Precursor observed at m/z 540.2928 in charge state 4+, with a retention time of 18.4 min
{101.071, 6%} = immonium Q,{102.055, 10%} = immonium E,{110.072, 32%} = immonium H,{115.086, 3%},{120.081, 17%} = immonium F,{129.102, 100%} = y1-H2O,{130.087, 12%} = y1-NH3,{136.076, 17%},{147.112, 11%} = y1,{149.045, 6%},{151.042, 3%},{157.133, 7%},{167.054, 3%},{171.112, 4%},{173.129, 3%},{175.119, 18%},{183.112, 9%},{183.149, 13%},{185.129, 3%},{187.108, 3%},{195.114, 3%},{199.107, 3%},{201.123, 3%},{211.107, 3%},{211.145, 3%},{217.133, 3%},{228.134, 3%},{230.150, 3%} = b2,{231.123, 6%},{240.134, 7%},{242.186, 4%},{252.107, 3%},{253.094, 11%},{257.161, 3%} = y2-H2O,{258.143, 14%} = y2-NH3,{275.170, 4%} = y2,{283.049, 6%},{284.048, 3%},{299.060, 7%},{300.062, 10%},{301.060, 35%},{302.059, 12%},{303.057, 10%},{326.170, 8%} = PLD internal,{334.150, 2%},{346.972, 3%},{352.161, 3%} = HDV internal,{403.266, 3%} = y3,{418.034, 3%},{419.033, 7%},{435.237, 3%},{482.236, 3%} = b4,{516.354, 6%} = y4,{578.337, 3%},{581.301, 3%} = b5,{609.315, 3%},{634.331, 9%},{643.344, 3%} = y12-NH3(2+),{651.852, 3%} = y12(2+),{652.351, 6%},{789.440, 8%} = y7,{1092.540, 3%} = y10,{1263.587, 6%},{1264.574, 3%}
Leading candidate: TKHDVKFPLDSTGSELKQK - 99%
Precursor error: -0.4 ppm
Protein: Ubiquitin domain-containing protein UBFD1 (UBFD1, O14562)
Measured neutral mass: 2157.142 Da
Residues whose order the peaks leave open: T1-K2, H3-D4, K6-F7, P8-L9, D10-T12, G13-E15

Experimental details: The sample is from Homo sapiens. Recorded for this sample: material: primary fibroblasts; treatment: interleukin 1-beta; extract: cytoplasmic fraction; method: Q Exactive, data-dependent, label-free. Digest: trypsin. Fragmentation was carried out by HCD.